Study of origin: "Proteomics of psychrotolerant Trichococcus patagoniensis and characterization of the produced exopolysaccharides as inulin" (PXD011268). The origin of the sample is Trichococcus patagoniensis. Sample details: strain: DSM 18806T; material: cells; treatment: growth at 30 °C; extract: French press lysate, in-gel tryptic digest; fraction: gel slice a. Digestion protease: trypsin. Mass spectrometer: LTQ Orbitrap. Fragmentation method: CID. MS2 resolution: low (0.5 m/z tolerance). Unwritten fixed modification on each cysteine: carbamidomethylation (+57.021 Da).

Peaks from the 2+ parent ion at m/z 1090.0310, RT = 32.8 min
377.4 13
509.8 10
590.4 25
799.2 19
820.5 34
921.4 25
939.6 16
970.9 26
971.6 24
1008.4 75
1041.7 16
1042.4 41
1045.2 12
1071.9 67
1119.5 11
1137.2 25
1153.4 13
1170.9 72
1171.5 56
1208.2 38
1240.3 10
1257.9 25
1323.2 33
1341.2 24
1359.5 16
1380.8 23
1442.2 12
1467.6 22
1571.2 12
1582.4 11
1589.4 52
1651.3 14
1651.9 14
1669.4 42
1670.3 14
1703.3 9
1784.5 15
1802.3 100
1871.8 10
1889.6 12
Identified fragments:
  1008.4 y(9)
  1171.5 b(12)
  1589.4 b(16)
  1669.4 y(16)
  1042.4 b(11)
  1208.2 y(11)
  820.5 y(7)
  1323.2 y(12)
  590.4 y(5)
  1137.2 y(10)
  921.4 y(8)
  971.6 b(10)
  1380.8 y(13)
  1467.6 y(14)
  799.2 b(8)
  1359.5 b(14)
  939.6 y(18)-H2O^2
  1670.3 y(16) 13C
  377.4 y(3)
  1153.4 b(12)-H2O
  1889.6 b(19)
  1582.4 y(15)
  1119.5 y(10)-H2O
  1871.8 b(19)-H2O
  1240.3 b(13)-H2O
Best match: VLALLSDSGDAESTTENVSDR 0.99
Precursor mass error: +8.6 ppm
Observed mass: 2178.047 Da